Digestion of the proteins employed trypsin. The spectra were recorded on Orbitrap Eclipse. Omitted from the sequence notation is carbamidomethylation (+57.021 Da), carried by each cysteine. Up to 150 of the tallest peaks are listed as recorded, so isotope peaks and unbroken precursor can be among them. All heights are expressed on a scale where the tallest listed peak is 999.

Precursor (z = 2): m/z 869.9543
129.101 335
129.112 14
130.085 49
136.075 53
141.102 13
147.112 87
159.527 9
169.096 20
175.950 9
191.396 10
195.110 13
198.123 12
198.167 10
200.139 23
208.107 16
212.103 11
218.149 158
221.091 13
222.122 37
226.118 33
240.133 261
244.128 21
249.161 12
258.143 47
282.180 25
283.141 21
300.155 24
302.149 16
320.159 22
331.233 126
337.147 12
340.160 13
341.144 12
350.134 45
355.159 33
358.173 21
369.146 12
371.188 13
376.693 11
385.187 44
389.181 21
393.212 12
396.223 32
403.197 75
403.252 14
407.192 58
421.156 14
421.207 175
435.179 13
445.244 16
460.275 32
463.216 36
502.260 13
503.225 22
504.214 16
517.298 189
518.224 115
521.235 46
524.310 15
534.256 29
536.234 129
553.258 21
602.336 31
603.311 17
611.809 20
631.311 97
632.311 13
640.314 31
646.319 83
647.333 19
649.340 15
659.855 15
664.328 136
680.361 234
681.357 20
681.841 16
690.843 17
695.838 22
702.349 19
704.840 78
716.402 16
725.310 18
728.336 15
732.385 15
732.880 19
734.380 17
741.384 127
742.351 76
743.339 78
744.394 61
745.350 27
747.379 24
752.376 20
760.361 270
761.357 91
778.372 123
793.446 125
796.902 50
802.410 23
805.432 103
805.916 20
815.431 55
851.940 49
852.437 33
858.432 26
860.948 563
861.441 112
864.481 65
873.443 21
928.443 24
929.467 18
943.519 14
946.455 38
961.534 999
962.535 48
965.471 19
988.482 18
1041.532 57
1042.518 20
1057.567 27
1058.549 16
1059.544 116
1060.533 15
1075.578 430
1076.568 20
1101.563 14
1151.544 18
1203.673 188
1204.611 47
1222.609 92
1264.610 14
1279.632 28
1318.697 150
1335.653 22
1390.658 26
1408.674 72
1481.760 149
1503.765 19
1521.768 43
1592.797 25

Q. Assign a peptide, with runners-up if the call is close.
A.
* EKYDKNPALYGELAK: 0.99

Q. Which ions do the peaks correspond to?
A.
* 147.11 = y1
* 218.15 = y2
* 331.23 = y3
* 460.28 = y4
* 517.30 = y5
* 680.36 = y6
* 793.45 = y7
* 864.48 = y8
* 961.53 = y9
* 1075.58 = y10
* 1203.67 = y11
* 602.34 = y11++
* 1318.70 = y12
* 659.86 = y12++
* 1481.76 = y13
* 741.38 = y13++
* 805.43 = y14++
* 258.14 = b2
* 421.21 = b3
* 536.23 = b4
* 664.33 = b5
* 778.37 = b6
* 946.46 = b8
* 1059.54 = b9
* 1222.61 = b10
* 611.81 = b10++
* 1279.63 = b11
* 640.31 = b11++
* 1408.67 = b12
* 704.84 = b12++
* 1521.77 = b13
* 1592.80 = b14
* 796.90 = b14++
* 129.10 = y1-H2O
* 130.09 = y1-NH3
* 200.14 = y2-H2O
* 943.52 = y9-H2O
* 1057.57 = y10-H2O
* 1058.55 = y10-NH3
* 732.39 = y13-H2O++
* 240.13 = b2-H2O
* 403.20 = b3-H2O
* 518.22 = b4-H2O
* 646.32 = b5-H2O
* 760.36 = b6-H2O
* 928.44 = b8-H2O
* 1041.53 = b9-H2O
* 1042.52 = b9-NH3
* 631.31 = b11-H2O++
* 1390.66 = b12-H2O
* 695.84 = b12-H2O++
* 752.38 = b13-H2O++
* 393.21 = a3
* 860.95 = precursor-H2O++
* 141.10 = int(PA-CO)
* 169.10 = int(PA)
* 212.10 = int(NP)
* 221.09 = int(YG)
* 244.13 = int(DK)
* 282.18 = int(PAL)
* 283.14 = int(NPA)
* 300.16 = int(GEL)
* 350.13 = int(YGE)
* 358.17 = int(DKN)
* 396.22 = int(NPAL)
* 407.19 = int(KYD)
* 445.24 = int(PALY)
* 463.22 = int(LYGE)
* 521.24 = int(YDKN)
* 136.08 = imm Y
* 732.88 = y13-H2O++ M+1
* 962.54 = y9 M+1

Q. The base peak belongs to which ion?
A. The m/z 961.534 peak is y9, meaning the last 9 residues (PALYGELAK), charge 1+.

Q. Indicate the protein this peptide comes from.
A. Carbonic anhydrase, chloroplastic (P17067, Pisum sativum), residues 134 to 148; number of other genes with the same peptide: 1.